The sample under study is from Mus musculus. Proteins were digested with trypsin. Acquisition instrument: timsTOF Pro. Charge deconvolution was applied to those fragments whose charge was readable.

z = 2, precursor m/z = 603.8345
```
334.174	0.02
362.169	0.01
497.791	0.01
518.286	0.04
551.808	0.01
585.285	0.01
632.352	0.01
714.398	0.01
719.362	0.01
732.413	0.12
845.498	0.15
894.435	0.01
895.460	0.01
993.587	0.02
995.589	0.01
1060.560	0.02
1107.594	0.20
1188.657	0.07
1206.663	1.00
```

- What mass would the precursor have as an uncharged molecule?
  Using (m/z − 1.00728) × 2, the mass is 1205.654 Da.

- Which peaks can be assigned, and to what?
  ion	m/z
y4	518.286
y5	732.413
y6	845.498
y8	1107.594
b3	362.169
b8	1060.560
y5-H2O	714.398
a3	334.174
p	1206.663

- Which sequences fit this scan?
  VDFLK[hydroxyisobutyryl]EIEK
P(correct): 90%

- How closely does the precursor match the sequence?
  m/z calculated: 603.8345. Resulting error: +0.1 ppm.

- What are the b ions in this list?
  b3 and b8.